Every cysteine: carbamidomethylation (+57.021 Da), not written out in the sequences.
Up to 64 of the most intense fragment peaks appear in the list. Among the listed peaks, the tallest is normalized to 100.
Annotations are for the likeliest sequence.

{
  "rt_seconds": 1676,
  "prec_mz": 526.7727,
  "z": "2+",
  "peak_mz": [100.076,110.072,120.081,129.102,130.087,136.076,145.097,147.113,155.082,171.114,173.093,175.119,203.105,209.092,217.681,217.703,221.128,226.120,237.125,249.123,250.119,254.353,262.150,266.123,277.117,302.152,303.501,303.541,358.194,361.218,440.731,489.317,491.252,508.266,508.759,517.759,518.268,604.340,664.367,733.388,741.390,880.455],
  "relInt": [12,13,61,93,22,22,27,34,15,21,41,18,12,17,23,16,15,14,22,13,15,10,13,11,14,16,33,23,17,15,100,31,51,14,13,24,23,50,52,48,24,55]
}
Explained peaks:
y1 +R	175.119
y2 +S	262.150
y3 +V	361.218
y4 +K	489.317
y5 +D	604.340
y6 +E	733.388
y7 +F	880.455
y7(2+)	440.731
y8(2+) +T	491.252
b2 +AT	173.093
y6-H2O(2+)	358.194
b2-H2O	155.082
b3-H2O	302.152
a2	145.097
precursor-H2O(2+)	517.759
precursor-NH3(2+)	518.268
internal TF-CO	221.128
internal TF	249.123
internal FE	277.117
imm. F	120.081
Peptide: ATFEDKVSR - very high
Modifications: none | Mass error: +1.0 ppm | Share of listed intensity explained: 56% | Bonds covered: 8 of 8 | From protein: S1 domain-containing RNA-binding protein (KB449_30880, A0ABT6TUB6) | Precursor neutral mass: 1051.531 Da

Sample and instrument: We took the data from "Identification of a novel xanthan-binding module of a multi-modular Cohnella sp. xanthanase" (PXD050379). Organism(s): Cohnella sp. Digestion of the proteins employed trypsin. The fragmentation method was HCD, and the measurements were made on Q Exactive HF.